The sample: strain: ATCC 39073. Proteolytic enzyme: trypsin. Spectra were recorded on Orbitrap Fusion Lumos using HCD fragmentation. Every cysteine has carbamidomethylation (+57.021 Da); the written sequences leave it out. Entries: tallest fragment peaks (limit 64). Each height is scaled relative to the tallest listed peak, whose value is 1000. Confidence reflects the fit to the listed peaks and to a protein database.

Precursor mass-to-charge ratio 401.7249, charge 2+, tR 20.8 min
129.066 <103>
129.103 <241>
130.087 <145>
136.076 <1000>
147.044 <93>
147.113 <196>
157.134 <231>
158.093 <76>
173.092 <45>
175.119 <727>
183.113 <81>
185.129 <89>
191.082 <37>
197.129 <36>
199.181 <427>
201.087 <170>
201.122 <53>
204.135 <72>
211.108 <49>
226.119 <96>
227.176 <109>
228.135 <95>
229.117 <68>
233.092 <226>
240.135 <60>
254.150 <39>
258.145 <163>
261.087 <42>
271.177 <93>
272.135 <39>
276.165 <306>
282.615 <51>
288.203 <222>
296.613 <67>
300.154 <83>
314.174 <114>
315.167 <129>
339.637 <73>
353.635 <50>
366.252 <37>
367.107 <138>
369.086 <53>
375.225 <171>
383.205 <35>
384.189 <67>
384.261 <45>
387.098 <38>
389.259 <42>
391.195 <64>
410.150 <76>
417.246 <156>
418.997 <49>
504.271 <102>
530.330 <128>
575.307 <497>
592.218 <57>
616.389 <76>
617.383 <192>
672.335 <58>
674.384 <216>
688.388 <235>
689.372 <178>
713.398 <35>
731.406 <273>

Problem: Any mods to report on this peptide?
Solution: Negative.

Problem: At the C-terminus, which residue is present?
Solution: R (arginine).

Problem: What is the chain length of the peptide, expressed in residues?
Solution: It contains 8 residues.

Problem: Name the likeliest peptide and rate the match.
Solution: AGGSLEIR [98%]

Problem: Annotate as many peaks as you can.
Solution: 175.119: y1; 288.203: y2; 417.246: y3; 530.330: y4; 674.384: y6; 731.406: y7; 129.066: b2; 271.177: y2-NH3; 713.398: y7-H2O; 158.093: a3; 240.135: GSL-H2O internal; 258.145: GSL internal; 315.167: GGSL internal

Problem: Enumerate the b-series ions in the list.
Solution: b2.